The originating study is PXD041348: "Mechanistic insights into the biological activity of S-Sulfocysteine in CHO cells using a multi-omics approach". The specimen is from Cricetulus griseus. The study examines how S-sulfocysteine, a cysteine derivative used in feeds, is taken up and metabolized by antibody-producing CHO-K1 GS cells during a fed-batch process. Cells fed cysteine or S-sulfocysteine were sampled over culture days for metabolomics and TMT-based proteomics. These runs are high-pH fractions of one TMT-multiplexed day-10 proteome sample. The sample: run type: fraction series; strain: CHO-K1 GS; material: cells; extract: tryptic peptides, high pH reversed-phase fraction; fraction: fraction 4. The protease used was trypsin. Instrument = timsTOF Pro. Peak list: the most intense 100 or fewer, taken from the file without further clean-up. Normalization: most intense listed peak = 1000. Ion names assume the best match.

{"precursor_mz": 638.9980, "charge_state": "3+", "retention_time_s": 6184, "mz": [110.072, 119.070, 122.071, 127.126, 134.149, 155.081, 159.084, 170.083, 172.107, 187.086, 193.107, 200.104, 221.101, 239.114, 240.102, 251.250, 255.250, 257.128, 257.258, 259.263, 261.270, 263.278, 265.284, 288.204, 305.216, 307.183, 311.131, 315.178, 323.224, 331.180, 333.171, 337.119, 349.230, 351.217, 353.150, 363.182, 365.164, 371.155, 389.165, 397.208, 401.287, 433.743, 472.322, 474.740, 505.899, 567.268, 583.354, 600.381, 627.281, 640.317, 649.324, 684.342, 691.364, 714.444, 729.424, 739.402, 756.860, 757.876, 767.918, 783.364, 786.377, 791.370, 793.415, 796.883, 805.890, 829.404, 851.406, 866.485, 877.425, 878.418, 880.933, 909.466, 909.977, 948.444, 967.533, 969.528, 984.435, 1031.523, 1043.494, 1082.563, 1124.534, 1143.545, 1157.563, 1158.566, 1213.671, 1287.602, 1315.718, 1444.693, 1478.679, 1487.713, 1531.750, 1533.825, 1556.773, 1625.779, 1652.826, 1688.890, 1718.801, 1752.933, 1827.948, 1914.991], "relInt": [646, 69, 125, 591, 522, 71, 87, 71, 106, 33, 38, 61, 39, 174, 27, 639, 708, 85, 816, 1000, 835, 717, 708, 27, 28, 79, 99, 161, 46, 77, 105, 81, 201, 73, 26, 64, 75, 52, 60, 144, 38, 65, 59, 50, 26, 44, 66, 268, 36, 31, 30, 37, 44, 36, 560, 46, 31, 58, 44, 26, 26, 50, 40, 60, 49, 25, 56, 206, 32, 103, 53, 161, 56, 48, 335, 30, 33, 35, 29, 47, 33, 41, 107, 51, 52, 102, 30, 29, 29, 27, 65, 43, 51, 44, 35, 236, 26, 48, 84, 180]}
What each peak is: 110.07: imm. H, 127.13: tag reporter, 729.42: y6, 134.15: tag reporter, 967.53: y8, 600.38: y5, 866.49: y7, 1914.99: p, 583.35: y5-NH3, 433.74: y7^2, 472.32: y4, 805.89: b13-NH3^2, 948.44: b7, 1082.56: y9, 401.29: y3, 684.34: y13-NH3^2, 305.22: cleaved tag, 288.20: y2
Candidates:
1. (tmtpro)-PEGSASDTHEQAILR [0.99]
Calculated mass: 1913.9768 Da; Error: -2.4 ppm; Cleavages seen: 8 of 14; Neutral mass: 1913.972 Da; Residues the ladder does not order: P1-S6, L14-R15